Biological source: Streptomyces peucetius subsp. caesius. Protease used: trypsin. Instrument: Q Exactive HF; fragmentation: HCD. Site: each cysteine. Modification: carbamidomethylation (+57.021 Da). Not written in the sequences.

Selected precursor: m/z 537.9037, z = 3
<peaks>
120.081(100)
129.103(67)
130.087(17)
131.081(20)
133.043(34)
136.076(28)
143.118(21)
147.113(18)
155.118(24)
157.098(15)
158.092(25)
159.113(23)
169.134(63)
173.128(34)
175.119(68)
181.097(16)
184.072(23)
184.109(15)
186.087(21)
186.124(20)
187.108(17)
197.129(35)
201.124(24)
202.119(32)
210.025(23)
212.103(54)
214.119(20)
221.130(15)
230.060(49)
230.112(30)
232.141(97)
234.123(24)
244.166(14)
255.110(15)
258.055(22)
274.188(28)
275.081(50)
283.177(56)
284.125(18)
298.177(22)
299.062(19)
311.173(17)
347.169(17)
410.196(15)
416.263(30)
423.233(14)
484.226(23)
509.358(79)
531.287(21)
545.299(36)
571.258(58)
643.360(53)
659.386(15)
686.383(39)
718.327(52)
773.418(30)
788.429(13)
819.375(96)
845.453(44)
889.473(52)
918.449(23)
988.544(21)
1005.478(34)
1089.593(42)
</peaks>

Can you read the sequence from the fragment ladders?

The precursor sits at m/z 537.9037 with charge 3+, so the neutral mass is 1610.689 Da.

The y series is read from the C-terminus and starts from water plus a proton (19.018):
y1 175.119: +156.101 = R
y2 232.141: +57.022 = G
y3 347.169: +115.028 = D
y4 484.226: +137.057 = H
y5 571.258: +87.032 = S
y6 718.327: +147.069 = F
y7 819.375: +101.048 = T
y8 918.449: +99.074 = V
y9 1005.478: +87.029 = S
Subtracting the last y ion from MH+: 606.22 = unidentified residues

Sequence with mass gaps: [gap 606.22]SVTFSHDGR.

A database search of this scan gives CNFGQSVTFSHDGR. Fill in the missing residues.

C[Carbamidomethyl]NFGQ weighs 606.222, for the gap of 606.22.
Total: 1610.690 Da calculated, 1610.689 Da from the precursor.

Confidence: 0.99
Labelled peaks: 120.081 = imm F, 133.043 = a1+, 158.092 = y1-NH3+, 175.119 = y1+, 232.141 = y2+, 258.055 = b2-NH3+, 275.081 = b2+, 347.169 = y3+, 410.196 = y7++, 484.226 = y4+, 571.258 = y5+, 718.327 = y6+, 819.375 = y7+, 918.449 = y8+, 1005.478 = y9+
Probable co-eluting peptide: AGTVPVTVTEKDGALR (3+), giving 230.112 = b3+, 416.263 = y4+, 531.287 = y5+, 659.386 = y6+, 788.429 = y7+, 889.473 = y8+, 988.544 = y9+, 1089.593 = y10+